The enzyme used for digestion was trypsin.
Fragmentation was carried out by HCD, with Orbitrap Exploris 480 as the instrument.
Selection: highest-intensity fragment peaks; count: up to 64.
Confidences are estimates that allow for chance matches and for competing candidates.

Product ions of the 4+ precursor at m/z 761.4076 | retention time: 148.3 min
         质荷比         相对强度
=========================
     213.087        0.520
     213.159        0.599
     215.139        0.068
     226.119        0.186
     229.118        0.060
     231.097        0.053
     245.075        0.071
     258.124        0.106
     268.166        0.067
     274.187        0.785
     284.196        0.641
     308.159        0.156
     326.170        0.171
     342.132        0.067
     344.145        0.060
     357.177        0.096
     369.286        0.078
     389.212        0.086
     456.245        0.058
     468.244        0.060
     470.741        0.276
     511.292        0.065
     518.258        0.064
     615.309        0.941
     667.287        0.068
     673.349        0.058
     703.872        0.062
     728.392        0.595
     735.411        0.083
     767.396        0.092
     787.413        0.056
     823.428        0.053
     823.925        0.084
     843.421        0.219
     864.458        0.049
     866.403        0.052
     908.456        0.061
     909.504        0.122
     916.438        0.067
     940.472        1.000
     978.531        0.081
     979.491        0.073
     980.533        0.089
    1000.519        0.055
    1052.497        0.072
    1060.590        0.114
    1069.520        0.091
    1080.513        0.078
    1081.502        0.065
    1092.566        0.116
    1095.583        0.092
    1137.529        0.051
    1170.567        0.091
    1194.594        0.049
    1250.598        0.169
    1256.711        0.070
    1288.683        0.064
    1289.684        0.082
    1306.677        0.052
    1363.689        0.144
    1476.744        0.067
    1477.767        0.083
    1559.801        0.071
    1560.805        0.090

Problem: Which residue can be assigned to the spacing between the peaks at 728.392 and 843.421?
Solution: Subtraction gives 115.029, which matches the residue mass of aspartate (D) (115.027).

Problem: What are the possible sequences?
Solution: IVAIGDVDELNSHIGLLLTEPDLPEDVR, probability 99%

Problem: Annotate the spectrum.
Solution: y8 at 940.472 | y5 at 615.309 | y2 at 274.187 | b3 at 284.196 | b2 at 213.159 | y6 at 728.392 | int. PD at 213.087 | y8^2+ at 470.741 | y7 at 843.421 | int. PDL at 326.170 | y5^2+ at 308.159 | b13 at 1363.689 | int. ELN at 357.177 | b15^2+ at 767.396 | y10 at 1170.567 | y9 at 1069.520 | y3 at 389.212 | b16^2+ at 823.925 | b19-H2O^2+ at 978.531 | y9-NH3 at 1052.497 | int. DE at 245.075 | int. LT at 215.139 | int. EPD at 342.132 | b14 at 1476.744 | y4 at 518.258 | int. DL at 229.118 | int. VDE at 344.145 | y18^3+ at 673.349 | y18-H2O^2+ at 1000.519 | int. TE at 231.097

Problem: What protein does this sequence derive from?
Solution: Cobalamin adenosyltransferase (cobO, Q1LJ80), residues 33 to 60.

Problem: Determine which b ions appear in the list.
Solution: b2, b3, b13, b14, b15 and b16.